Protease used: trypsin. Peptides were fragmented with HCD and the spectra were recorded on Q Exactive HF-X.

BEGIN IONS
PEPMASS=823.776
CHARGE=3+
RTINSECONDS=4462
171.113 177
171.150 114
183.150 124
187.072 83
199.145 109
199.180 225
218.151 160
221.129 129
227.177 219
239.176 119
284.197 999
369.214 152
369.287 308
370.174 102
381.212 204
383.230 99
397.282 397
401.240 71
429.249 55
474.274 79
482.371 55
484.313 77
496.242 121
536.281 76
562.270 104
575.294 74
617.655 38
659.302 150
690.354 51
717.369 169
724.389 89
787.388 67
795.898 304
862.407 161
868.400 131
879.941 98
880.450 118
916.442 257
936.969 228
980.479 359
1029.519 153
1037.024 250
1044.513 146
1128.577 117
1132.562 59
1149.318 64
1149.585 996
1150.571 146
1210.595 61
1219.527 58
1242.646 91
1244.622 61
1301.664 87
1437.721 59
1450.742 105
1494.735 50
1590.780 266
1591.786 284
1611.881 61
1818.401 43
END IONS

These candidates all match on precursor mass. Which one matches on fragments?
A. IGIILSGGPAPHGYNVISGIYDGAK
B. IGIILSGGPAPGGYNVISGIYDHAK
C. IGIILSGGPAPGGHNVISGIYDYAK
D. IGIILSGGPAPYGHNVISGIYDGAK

C, which is IGIILSGGPAPGGHNVISGIYDYAK.

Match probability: 99%
Annotated peaks:
y2: 218.151
y3: 381.212
y4: 496.242
y5: 659.302
y8: 916.442
y9: 1029.519
y10: 1128.577
y11: 1242.646
y12(2+): 690.354
y15: 1590.780
y15(2+): 795.898
y17(2+): 879.941
y19(2+): 936.969
y20(2+): 980.479
y21(2+): 1037.024
b2: 171.113
b3: 284.197
b4: 397.282
y15-17(2+): 787.388
a4: 369.287
int(II-28): 199.180
int(II): 227.177
int(PGGHNV): 562.270
y17(2+) isotope: 880.450
y15 isotope: 1591.786